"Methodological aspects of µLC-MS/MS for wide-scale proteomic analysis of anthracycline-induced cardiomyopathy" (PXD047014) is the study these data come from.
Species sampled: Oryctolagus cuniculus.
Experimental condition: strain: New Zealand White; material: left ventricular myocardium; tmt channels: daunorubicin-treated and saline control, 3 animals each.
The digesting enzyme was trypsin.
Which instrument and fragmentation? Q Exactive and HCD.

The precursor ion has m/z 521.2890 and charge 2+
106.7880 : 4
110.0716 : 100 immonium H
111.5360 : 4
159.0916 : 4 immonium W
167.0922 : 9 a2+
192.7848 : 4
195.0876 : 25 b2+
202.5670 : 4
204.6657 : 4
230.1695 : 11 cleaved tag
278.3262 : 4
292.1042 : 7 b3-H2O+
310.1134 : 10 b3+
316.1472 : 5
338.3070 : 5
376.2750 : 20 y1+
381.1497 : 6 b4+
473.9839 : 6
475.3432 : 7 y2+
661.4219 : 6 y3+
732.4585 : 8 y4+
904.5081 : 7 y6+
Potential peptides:
#1 HGDAWVK[+229.1629]	99%
Mods: a TMT 6/10/11-plex tag on K7; Formula: C45[13C]4H73N12[15N]O12; Error: +2.7 ppm; Matched intensity: 84%; Neutral mass: 1040.563 Da; Residues whose order the peaks leave open: none